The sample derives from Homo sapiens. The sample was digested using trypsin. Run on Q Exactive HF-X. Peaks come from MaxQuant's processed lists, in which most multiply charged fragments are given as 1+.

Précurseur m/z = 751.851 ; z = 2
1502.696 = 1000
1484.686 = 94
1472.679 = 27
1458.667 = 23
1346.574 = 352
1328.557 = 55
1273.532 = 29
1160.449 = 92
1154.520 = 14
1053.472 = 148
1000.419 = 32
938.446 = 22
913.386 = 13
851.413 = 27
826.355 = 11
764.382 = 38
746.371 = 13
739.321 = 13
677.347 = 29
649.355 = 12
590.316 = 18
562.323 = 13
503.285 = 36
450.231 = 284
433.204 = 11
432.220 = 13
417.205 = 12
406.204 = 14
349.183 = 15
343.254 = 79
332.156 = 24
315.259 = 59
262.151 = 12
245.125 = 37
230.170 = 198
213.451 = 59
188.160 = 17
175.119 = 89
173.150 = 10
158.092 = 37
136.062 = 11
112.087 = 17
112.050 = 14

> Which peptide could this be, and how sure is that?
[TMT6plex]-LC[Carbamidomethyl]SSSSSDTSSR
Chance of being right: 99%

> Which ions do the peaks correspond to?
mz,ion
1502.696,p
450.231,y4
230.170,cleaved tag
1053.472,b8
1160.449,y11
175.119,y1
343.254,b1
315.259,a1
764.382,b5
245.125,y2-NH3
158.092,y1-NH3
503.285,b2
1000.419,y10
677.347,b4
851.413,b6
332.156,y3-NH3
938.446,b7
590.316,b3
112.087,imm(R-NH3)
349.183,y3
1154.520,b9
913.386,y9
746.371,b5-H2O
739.321,y7
432.220,y4-H2O
562.323,a3
649.355,a4
262.151,y2
433.204,y4-NH3
826.355,y8

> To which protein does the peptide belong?
Zinc finger C3HC-type protein 1 (ZC3HC1, Q86WB0), residues 405 to 416.

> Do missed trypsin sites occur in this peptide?
No site was missed.

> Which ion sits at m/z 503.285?
The signal at m/z 503.285 corresponds to b2, namely the first 2 residues (LC), charge 1+.